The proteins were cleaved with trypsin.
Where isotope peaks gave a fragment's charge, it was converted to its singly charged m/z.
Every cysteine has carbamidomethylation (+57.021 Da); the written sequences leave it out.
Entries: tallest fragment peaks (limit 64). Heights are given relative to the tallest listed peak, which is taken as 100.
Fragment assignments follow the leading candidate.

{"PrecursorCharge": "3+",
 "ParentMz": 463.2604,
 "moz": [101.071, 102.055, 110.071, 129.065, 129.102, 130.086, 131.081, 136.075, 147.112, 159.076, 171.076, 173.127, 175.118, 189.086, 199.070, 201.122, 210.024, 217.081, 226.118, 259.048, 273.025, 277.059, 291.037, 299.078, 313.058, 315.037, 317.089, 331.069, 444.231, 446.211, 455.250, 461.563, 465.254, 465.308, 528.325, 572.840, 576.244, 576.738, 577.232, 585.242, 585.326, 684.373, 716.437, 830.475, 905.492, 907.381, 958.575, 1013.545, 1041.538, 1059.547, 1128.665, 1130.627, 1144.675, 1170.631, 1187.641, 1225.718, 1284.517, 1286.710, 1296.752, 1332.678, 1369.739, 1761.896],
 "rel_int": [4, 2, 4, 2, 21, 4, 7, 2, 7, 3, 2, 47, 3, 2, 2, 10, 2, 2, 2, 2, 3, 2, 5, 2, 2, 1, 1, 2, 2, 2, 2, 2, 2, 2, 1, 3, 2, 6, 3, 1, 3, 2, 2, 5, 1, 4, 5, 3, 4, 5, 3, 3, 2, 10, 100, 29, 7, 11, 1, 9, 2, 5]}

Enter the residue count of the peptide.
It contains 14 residues.

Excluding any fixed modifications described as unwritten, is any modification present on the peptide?
No reportable modification.

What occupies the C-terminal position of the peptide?
Lysine (K).

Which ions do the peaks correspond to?
1187.641 is y12; 173.127 is y3^2; 129.102 is y1-H2O; 1286.710 is y13; 201.122 is b2; 131.081 is int. GT-CO; 147.112 is y1; 958.575 is y9; 830.475 is y8; 130.086 is y1-NH3; 1130.627 is y11; 585.326 is y12-H2O^2; 159.076 is int. GT; 716.437 is y7

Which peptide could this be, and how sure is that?
TVGGDKNGGTRVVK
Certainty: very high, 99%

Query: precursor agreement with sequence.
The theoretical value, m/z 463.2599, yields a relative error of +1.0 ppm.

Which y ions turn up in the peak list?
y1, y3, y7, y8, y9, y11, y12 and y13.

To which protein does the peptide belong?
Large ribosomal subunit protein eL6 (Rpl6, P47911, Mus musculus), residues 103 to 116.